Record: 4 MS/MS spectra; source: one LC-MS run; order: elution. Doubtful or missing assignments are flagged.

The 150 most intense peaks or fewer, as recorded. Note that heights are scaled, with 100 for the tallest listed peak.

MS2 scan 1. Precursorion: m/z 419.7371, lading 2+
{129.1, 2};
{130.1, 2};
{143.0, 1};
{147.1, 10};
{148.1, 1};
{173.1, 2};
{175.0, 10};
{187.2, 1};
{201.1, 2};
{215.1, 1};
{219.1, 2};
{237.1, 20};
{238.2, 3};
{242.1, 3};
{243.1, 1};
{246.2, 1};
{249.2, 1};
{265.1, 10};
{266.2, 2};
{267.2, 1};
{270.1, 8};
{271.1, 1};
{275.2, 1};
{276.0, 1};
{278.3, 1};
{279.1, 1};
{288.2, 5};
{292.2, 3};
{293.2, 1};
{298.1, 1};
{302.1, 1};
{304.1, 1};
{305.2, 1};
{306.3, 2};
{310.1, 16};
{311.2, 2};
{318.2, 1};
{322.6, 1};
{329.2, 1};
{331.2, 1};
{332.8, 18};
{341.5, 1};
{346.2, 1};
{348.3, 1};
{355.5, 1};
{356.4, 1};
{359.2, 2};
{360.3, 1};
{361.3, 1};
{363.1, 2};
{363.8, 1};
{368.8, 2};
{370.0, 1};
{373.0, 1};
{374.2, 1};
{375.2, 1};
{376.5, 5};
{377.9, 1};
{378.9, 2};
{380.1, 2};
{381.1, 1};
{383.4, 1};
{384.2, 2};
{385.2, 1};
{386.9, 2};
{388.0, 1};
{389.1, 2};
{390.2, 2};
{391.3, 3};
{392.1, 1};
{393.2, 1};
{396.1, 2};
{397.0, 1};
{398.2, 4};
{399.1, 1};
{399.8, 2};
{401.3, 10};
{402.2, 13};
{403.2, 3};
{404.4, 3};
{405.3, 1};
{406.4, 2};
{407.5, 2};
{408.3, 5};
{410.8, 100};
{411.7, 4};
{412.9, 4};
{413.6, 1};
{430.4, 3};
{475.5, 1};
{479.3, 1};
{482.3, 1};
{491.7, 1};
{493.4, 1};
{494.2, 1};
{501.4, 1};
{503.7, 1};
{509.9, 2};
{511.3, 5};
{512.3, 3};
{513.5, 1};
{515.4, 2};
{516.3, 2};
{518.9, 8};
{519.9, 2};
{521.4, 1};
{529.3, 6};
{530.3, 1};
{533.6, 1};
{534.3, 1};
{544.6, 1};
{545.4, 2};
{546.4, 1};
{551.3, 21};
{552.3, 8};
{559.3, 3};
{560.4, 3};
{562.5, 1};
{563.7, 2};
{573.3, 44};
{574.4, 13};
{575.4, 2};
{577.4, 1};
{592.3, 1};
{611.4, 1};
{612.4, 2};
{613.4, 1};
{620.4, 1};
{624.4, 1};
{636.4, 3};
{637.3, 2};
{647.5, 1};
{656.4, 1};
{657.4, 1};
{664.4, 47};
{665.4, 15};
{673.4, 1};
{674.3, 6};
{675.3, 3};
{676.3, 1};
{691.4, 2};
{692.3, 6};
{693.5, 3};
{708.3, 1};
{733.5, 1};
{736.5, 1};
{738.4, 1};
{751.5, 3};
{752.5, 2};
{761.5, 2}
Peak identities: y(1)-H2O (129.1) | y(1) or a(2) (147.1) | b(2) (175.0) | b(3)-H2O (270.1) | b(3) (288.2) | y(2)-H2O (292.2) | y(2) (310.1) | y(5)++ (332.8) | b(4)-H2O (398.2) | b(4)-H2O iso1 (399.1) | precursor-H2O++ (410.8) | b(5)-H2O (511.3) | b(5) (529.3) | b(5) iso1 (530.3) | y(4) (551.3) | y(4) iso1 (552.3) | y(5) (664.4) | y(5) iso1 (665.4) | b(6)-H2O (674.3) | b(6) (692.3) | b(6) iso1 (693.5) | y(6) (751.5) | y(6) iso1 (752.5)
Sequence: SSIQLYK
Probability: 65%

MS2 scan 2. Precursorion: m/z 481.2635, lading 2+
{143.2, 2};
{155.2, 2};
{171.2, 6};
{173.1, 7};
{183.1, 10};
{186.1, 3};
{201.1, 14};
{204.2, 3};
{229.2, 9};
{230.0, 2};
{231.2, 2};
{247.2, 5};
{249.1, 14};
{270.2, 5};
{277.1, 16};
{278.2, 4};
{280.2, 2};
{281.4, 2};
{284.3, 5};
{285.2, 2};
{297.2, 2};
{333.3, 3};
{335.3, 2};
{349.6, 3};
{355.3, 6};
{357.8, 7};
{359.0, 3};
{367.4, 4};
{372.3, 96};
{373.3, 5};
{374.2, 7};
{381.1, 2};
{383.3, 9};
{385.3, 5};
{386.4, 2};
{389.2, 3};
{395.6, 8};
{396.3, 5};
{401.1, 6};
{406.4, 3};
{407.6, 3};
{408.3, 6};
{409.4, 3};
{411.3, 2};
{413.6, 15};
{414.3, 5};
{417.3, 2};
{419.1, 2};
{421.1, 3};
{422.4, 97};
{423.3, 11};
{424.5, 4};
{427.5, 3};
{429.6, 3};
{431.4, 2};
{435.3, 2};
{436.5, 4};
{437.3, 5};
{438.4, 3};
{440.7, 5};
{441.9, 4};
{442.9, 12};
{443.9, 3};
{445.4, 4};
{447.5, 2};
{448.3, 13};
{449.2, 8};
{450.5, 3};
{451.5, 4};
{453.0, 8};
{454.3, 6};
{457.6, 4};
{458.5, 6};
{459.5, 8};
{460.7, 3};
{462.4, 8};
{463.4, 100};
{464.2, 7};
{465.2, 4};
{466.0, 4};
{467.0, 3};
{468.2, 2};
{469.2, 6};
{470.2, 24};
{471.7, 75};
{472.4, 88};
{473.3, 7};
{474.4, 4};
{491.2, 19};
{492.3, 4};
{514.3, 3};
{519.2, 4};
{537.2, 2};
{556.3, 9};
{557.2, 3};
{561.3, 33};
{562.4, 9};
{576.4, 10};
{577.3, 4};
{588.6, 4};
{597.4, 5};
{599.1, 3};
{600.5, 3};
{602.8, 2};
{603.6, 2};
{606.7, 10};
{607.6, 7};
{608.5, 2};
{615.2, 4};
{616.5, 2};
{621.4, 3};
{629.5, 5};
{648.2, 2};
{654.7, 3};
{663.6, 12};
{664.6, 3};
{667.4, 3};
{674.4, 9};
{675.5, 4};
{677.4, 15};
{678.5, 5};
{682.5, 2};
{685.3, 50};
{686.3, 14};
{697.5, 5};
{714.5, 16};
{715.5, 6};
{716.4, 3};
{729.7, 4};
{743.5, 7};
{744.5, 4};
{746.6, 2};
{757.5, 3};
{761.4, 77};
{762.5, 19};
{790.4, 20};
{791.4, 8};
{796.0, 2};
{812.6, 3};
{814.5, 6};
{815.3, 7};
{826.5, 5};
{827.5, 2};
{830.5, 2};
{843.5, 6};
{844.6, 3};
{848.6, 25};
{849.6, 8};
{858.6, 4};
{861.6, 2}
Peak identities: a(2) (173.1) | b(2)-H2O (183.1) | b(2) (201.1) | b(3)-H2O (270.2) | y(3) (333.3) | y(7)-H2O++ (372.3) | b(4)-H2O (383.3) | y(4) (448.3) | precursor-H2O++ (472.4) | y(5) (561.3) | y(5) iso1 (562.4) | b(6) (629.5) | y(6) (674.4) | y(6) iso1 (675.5) | y(7) (761.4) | y(7) iso1 (762.5) | y(8) (848.6) | y(8) iso1 (849.6)
Sequence: ISSIIDADK
Probability: 95%
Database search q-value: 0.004
Order taken from the database: A7-K9

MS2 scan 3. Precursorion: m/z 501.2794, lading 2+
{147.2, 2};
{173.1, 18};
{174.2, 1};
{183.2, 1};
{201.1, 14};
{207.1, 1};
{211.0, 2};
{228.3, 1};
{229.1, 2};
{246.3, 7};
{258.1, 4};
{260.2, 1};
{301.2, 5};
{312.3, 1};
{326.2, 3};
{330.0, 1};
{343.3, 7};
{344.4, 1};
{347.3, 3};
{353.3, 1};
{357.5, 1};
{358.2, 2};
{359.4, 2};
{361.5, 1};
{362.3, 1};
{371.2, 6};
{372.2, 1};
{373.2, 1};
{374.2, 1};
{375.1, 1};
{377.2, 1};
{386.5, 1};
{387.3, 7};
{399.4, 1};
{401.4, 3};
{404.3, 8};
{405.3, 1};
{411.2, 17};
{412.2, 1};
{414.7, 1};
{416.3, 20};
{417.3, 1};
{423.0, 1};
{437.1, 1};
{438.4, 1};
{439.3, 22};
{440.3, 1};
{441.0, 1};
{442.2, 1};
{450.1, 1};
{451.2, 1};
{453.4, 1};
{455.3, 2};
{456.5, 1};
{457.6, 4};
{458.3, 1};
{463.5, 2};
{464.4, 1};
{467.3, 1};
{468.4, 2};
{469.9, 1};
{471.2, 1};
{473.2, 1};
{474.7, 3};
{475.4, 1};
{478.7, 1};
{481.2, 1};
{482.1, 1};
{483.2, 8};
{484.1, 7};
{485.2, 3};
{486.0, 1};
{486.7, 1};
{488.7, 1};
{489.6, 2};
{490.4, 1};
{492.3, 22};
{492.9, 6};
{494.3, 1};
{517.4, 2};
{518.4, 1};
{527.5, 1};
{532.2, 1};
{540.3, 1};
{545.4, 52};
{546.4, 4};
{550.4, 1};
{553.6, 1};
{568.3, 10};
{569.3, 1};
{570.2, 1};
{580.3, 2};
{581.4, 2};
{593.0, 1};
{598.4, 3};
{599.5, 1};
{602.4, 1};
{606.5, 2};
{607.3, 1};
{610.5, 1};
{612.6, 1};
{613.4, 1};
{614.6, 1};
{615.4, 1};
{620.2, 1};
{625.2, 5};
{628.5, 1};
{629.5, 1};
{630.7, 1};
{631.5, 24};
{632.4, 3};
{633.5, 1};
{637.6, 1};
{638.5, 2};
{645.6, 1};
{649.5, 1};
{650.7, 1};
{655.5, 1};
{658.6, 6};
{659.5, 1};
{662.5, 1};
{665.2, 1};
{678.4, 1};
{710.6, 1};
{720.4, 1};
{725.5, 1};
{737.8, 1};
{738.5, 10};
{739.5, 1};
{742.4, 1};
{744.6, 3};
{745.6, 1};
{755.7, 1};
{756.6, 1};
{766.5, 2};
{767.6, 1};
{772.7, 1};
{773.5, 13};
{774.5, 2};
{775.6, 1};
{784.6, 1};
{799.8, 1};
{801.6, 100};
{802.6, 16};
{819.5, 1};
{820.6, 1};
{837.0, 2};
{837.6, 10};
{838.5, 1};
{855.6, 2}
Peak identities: y(1) (147.2) | a(2) (201.1) | y(2) (246.3) | b(3)-H2O (326.2) | y(7)++ (387.3) | y(4) (416.3) | y(4) iso1 (417.3) | b(4)-H2O (439.3) | b(4)-H2O iso1 (440.3) | precursor-H2O++ (492.3) | y(5) (545.4) | y(5) iso1 (546.4) | b(5)-H2O (568.3) | b(5)-H2O iso1 (569.3) | b(6)-H2O (625.2) | y(6) (658.6) | y(6) iso1 (659.5) | b(7)-H2O (738.5) | b(7)-H2O iso1 (739.5) | y(7) (773.5) | y(7) iso1 (774.5) | b(8)-H2O (837.6) | b(8)-H2O iso1 (838.5)
Sequence: EVDIEGLVK
Probability: 99%
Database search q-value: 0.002
Protein match: Indolepyruvate oxidoreductase subunit IorA (iorA, A0AAX3GY19)
Order taken from the database: E1-V2, G6-L7

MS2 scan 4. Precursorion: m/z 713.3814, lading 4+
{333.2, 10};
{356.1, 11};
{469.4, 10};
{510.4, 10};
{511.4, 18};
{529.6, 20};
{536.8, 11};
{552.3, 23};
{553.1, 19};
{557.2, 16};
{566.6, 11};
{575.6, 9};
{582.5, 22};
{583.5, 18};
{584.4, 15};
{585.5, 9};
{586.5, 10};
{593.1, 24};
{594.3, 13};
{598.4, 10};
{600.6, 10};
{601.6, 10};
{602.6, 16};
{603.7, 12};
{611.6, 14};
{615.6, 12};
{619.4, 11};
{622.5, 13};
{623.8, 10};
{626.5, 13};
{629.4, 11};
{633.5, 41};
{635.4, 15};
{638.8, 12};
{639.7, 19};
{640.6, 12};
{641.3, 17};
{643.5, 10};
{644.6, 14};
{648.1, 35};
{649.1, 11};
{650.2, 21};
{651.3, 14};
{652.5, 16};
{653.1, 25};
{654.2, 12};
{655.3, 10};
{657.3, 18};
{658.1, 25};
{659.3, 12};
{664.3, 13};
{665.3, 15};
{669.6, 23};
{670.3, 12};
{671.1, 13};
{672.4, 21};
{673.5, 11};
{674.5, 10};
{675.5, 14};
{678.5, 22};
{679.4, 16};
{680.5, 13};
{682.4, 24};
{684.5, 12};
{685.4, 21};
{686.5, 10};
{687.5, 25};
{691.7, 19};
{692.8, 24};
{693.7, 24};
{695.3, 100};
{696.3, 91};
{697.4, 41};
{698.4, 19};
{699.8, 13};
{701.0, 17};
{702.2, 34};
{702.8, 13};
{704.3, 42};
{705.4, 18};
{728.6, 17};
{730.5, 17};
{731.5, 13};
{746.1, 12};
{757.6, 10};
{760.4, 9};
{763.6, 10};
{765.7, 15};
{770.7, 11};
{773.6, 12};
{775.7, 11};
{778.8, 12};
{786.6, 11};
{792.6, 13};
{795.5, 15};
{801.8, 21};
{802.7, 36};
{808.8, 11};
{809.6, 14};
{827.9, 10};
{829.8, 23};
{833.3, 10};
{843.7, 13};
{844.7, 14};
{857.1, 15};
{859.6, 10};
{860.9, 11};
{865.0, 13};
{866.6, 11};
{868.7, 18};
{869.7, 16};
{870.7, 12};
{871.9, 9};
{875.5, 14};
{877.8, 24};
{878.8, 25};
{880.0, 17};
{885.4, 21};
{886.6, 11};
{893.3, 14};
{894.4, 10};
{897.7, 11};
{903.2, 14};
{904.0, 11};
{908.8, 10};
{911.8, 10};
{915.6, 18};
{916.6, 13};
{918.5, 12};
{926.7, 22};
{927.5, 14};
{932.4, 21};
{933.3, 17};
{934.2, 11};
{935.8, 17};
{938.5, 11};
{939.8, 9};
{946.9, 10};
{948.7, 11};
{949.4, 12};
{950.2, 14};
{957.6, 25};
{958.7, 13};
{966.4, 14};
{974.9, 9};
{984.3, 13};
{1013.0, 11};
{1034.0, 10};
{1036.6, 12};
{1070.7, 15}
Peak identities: -
Sequence: no confident match

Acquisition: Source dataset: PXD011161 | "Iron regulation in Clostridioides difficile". This one is from Clostridioides difficile 050-P50-2011. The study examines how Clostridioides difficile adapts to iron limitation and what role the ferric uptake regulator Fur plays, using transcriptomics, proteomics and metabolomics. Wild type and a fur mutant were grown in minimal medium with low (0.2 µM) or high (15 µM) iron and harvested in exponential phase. Conditions of this sample: material: cells (cytoplasmic proteome); genotype: wild type; treatment: high iron; dose: 15 µM iron; time: exponential growth phase; medium: Clostridium difficile minimal medium (CDMM). Protease: trypsin. Setup: LTQ Orbitrap Elite, CID. The fragment scans are low resolution (about ±0.5 m/z).